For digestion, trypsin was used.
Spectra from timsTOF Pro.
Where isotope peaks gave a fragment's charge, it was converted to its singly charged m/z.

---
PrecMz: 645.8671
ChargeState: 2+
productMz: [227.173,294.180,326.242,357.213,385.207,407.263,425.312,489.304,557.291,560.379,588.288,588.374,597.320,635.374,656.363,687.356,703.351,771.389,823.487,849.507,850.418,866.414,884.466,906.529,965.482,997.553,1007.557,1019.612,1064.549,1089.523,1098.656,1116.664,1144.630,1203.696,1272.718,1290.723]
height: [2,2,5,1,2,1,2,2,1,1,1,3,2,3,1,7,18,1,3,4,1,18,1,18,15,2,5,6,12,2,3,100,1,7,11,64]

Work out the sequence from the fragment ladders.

Neutral precursor mass: 1289.720 Da, from m/z 645.8671 at charge 2+.

y fragments, read from the C-terminus, starting with one water and one proton (19.018):
y2 294.180: +275.162 = possibly F + K (order not shown)
y3 407.263: +113.083 = L/I
y5 635.374: +228.111 = possibly D + L/I, or E + V, or M + P (order not shown)
y ion 849.507: +214.133 = possibly L/I + T (order not shown)
y ion 906.529: +57.022 = G
y ion 1019.612: +113.083 = L/I
y ion 1116.664: +97.052 = P
y ion 1203.696: +87.032 = S
From the last y ion up to MH+: 87.03 = S

b ladder (N-terminus first), start = proton (1.007):
b ion 385.207: +384.200 = residues left unassigned
b ion 656.363: +271.156 = residues left unassigned
b ion 771.389: +115.026 = D
b ion 884.466: +113.077 = L/I
b ion 997.553: +113.087 = L/I
b ion 1144.630: +147.077 = F
Going from the last b ion to the whole peptide (MH+ minus water): 128.09 = K

Result: SSPLG[gap 214.133]DLLFK, incomplete where a mass is shown. L = Leu or Ile.

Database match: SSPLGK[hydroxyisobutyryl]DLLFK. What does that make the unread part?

K[hydroxyisobutyryl] weighs 214.132, for the gap of 214.133.
Calculated mass 1289.723 Da; observed 1289.720 Da.

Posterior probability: 90%
Ion assignments: 227.173 (internal LL), 294.180 (y(2)), 357.213 (a(4)), 385.207 (b(4)), 407.263 (y(3)), 597.320 (internal PLGK[hydroxyisobutyryl]D), 635.374 (y(5)), 656.363 (b(6)), 771.389 (b(7)), 849.507 (y(6)), 884.466 (b(8)), 906.529 (y(7)), 997.553 (b(9)), 1019.612 (y(8)), 1098.656 (y(9)-H2O), 1116.664 (y(9)), 1144.630 (b(10)), 1203.696 (y(10)), 1290.723 (parent)